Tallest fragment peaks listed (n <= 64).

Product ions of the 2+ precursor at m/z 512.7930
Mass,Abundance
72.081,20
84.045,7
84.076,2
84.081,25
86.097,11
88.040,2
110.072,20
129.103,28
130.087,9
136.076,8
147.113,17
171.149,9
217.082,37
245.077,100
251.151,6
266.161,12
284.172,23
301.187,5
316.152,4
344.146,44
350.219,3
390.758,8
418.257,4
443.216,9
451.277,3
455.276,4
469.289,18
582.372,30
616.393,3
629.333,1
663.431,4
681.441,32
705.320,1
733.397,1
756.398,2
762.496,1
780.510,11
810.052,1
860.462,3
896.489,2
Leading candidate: DEVVLGKHK
Assignment confidence: 99%
Calculated monoisotopic mass: 1023.5713 Da; Precursor error: +0.1 ppm; Bonds covered: 7 of 8; Observed mass: 1023.571 Da; Stretches of unproven order: G6-K7
Matched peaks: y1 (147.11); y2 (284.17); y4 (469.29); y5 (582.37); y6 (681.44); y7 (780.51); y7^2 (390.76); y8^2 (455.28); b2 (245.08); b3 (344.15); b4 (443.22); y1-H2O (129.10); y1-NH3 (130.09); y2-H2O (266.16); y4-H2O (451.28); b8-H2O (860.46); a1 (88.04); a2 (217.08); a3 (316.15); imm(V) (72.08); imm(E-H2O) (84.05); imm(K-NH3) (84.08); imm(L/I) (86.10); imm(H) (110.07)

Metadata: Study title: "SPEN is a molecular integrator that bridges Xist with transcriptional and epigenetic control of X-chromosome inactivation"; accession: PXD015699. The sample was taken from Mus musculus. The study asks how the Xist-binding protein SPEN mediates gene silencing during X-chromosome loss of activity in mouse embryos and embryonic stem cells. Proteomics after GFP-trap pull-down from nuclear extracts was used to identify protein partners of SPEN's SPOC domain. The digesting enzyme was trypsin. Instrument: Q Exactive HF-X (fragmentation by HCD).